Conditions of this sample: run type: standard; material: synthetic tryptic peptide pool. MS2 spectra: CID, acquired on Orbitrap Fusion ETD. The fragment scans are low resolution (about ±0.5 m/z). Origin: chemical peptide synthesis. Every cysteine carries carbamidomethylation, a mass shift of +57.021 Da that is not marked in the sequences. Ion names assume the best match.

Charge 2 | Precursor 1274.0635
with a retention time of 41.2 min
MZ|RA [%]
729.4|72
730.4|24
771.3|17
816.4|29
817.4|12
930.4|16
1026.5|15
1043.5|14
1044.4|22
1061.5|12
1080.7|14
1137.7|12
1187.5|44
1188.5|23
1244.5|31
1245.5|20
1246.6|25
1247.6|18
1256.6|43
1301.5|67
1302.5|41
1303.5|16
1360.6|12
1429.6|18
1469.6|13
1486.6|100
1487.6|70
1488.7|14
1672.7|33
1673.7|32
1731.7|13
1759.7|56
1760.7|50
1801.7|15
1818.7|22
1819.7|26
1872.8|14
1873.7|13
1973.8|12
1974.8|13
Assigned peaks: y15 = 1486.6 | y7 = 729.4 | y15 iso1 = 1487.6 | y13 = 1301.5 | y17 = 1759.7 | y17 iso1 = 1760.7 | y11 = 1187.5 | y13 iso1 = 1302.5 | y16 = 1672.7 | y16 iso1 = 1673.7 | y12 = 1244.5 | y8 = 816.4 | b17 iso1 = 1819.7 | b11 = 1246.6 | y7 iso1 = 730.4 | y11 iso1 = 1188.5 | b17 = 1818.7 | b9-NH3 = 1044.4 | y12 iso1 = 1245.5 | b11 iso1 = 1247.6 | y14 = 1429.6 | b7-NH3 = 771.3 | y9 = 930.4 | b17-NH3 = 1801.7 | b9-H2O = 1043.5 | y18 = 1872.8 | y20++ = 1080.7 | b16 = 1731.7 | y18 iso1 = 1873.7 | y15-NH3 = 1469.6 | y19 iso1 = 1974.8 | y19 = 1973.8 | b13 = 1360.6 | y21++ = 1137.7 | y8 iso1 = 817.4 | b9 = 1061.5
Sequence: MAANWTLSWGQGGPCNSPGSDTPR (0.99)
Chemical formula: C107H159N33O36S2; Monoisotopic mass: 2546.1067 Da; Intensity explained: 92%